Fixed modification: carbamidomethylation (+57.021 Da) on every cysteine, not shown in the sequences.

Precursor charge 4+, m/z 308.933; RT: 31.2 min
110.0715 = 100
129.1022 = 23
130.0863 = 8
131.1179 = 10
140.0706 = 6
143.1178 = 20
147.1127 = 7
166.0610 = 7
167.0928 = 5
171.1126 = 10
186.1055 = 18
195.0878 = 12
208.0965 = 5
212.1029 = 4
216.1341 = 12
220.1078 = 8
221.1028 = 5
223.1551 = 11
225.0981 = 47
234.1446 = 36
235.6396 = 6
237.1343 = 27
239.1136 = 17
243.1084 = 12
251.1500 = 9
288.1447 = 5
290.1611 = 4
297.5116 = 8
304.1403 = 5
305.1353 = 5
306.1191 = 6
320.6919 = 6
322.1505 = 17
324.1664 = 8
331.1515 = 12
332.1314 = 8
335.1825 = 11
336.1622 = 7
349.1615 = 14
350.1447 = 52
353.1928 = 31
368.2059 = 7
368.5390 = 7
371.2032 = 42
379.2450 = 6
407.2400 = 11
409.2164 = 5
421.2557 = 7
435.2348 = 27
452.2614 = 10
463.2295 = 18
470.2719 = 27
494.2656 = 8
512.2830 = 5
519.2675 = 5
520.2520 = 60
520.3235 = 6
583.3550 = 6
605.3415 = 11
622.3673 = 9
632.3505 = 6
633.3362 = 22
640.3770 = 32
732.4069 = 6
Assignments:
* 147.1127 = y(1)+ +K
* 234.1446 = y(2)+ +S
* 371.2032 = y(3)+ +H
* 186.1055 = y(3)++
* 470.2719 = y(4)+ +V
* 235.6396 = y(4)++
* 583.3550 = y(5)+ +L
* 640.3770 = y(6)+ +G
* 320.6919 = y(6)++
* 297.5116 = y(8)+++ +HI
* 129.1022 = y(1)-H2O+
* 130.0863 = y(1)-NH3+
* 216.1341 = y(2)-H2O+
* 353.1928 = y(3)-H2O+
* 452.2614 = y(4)-H2O+
* 622.3673 = y(6)-H2O+
* 463.2295 = b(4)-NH3+
* 632.3505 = b(6)-H2O+
* 633.3362 = b(6)-NH3+
* 143.1178 = IG-CO internal
* 171.1126 = IG internal
* 221.1028 = TH-H2O internal
* 223.1551 = HI-CO internal
* 225.0981 = HS internal
* 237.1343 = VH internal
* 239.1136 = TH internal
* 251.1500 = HI internal
* 324.1664 = VHS internal
* 407.2400 = GLVH internal
* 409.2164 = THIG internal
* 421.2557 = HIGL internal
* 110.0715 = immonium H
Suggested sequence: LQTHIGLVHSK (very strong)
Mods: none
Molecular formula: C55H93N17O15
Calculated monoisotopic mass: 1231.7037 Da
Explained intensity: 62%
Measured neutral mass: 1231.703 Da
Stretches of unproven order: L1-T3, H4-I5

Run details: The sample was taken from Homo sapiens. Proteins were proteolysed with trypsin. Fragmentation method: HCD.